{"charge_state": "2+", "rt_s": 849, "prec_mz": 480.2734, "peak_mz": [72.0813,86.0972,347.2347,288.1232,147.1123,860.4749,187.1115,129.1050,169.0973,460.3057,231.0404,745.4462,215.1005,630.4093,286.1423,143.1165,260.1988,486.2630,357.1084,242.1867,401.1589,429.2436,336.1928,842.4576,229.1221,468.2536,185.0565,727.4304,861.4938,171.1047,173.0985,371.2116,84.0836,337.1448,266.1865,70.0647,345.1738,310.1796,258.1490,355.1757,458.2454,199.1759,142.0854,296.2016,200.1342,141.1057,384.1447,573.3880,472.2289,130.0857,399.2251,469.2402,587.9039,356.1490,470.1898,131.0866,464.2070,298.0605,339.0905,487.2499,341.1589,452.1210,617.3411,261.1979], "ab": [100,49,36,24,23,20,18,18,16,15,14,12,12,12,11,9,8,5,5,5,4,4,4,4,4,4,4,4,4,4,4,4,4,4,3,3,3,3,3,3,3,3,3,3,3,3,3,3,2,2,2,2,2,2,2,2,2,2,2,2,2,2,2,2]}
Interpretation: VDDGLISLK (confident, 99%)
Mods: none
Calculated monoisotopic mass: 958.5335 Da
Mass error: -1.3 ppm
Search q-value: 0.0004
From protein: Pyruvate kinase (LOC552007, A0A7M7LRZ9)
Position in protein: 219-227
Taxon: Apis mellifera
Cleavage: one end was not made by the enzyme
Peak identities: 72.08 Imm-V; 86.10 Imm-L/I; 129.11 y1-H2O; 130.09 y1-NH3; 147.11 y1; 187.11 a2; 215.10 b2; 242.19 y2-H2O; 260.20 y2; 261.20 y2 isotope; 286.14 internal DGL; 347.23 y3; 399.23 internal DGLI; 401.16 internal DDGL; 460.31 y4; 573.39 y5; 630.41 y6; 727.43 y7-H2O; 745.45 y7; 842.46 y8-H2O; 860.47 y8

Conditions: Species of origin: Apis mellifera. Recorded for this sample: material: sperm; time: adult male, 2-3 weeks after emergence; method: MudPIT, strong cation exchange then C18, Agilent QTOF. Cleaved with trypsin.